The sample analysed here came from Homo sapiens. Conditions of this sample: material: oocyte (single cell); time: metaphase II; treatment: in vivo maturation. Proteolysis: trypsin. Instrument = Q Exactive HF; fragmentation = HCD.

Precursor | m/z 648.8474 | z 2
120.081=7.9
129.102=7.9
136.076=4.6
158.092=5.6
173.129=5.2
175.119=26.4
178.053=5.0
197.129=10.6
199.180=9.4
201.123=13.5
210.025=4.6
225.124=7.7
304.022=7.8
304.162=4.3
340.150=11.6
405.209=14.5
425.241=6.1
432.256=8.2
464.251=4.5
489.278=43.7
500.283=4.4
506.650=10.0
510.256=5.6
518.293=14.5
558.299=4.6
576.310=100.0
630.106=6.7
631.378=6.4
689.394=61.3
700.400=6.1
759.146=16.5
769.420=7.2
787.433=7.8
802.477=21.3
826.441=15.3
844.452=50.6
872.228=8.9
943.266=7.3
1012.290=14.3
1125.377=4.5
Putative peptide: LIYQISSSETR
Confidence: low, 50%
Next best: VEQHVVDGKER selected as M+1 (very low, 10%)
Measured neutral mass: 1295.680 Da
Fragment annotation (top candidate): imm(Y) (136.076) | y1-NH3 (158.092) | y1 (175.119) | a2 (199.180) | y3 (405.209) | b4-H2O (500.283) | b4 (518.293) | b5 (631.378) | b6-H2O (700.400) | b7-H2O (787.433)